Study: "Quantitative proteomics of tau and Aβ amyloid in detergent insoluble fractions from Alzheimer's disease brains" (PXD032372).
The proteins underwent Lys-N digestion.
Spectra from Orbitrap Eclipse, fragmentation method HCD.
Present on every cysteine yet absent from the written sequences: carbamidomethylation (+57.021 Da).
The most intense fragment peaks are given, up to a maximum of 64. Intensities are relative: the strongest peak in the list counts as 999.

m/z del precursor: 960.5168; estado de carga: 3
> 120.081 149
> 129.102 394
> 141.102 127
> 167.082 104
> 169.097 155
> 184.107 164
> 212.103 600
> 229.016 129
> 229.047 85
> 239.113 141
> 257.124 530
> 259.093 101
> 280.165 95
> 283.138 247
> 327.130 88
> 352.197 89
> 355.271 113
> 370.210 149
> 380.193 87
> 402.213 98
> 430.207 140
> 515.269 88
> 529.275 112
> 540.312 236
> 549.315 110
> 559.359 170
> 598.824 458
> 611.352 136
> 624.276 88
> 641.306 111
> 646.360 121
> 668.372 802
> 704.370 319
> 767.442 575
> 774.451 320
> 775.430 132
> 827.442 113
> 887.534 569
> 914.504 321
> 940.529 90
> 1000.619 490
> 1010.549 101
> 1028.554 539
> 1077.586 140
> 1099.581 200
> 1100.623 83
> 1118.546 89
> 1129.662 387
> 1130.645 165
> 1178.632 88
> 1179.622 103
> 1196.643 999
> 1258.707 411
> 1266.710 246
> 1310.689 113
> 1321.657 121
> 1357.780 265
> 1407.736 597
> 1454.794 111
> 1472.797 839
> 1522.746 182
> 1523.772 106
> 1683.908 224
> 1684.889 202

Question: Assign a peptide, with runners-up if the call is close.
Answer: KIIGFGSALLEEVDPNPANFVGAGIIHT
Match confidence: 99%

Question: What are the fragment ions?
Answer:
1196.643 y12
1472.797 b14
668.372 y7
212.103 internal PN
1407.736 y14
767.442 y8
887.534 b9
1028.554 y10
257.124 y2
1000.619 b10
598.824 y12²⁺
1258.707 b12
1129.662 b11
914.504 y9
774.451 b8
704.370 y14²⁺
1357.780 b13
283.138 internal NPA
540.312 y5
1683.908 b16
1099.581 y11
1522.746 y15
559.359 b5
184.107 internal PN-CO
169.097 internal PA
370.210 y3
120.081 imm F
239.113 y2-H2O
430.207 internal PANF
611.352 y6
141.102 internal PA-CO
355.271 b3
1310.689 y13
529.275 internal PANFV
1454.794 b14-H2O
641.306 internal PNPANF
1179.622 y12-NH3
259.093 internal EE
1010.549 y10-H2O
352.197 y3-H2O
1178.632 y12-H2O
327.130 internal DPN
380.193 internal PNPA

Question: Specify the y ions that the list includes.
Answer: y2, y3, y5, y6, y7, y8, y9, y10, y11, y12, y13, y14 and y15.

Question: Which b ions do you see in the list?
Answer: b3, b5, b8, b9, b10, b11, b12, b13, b14 and b16.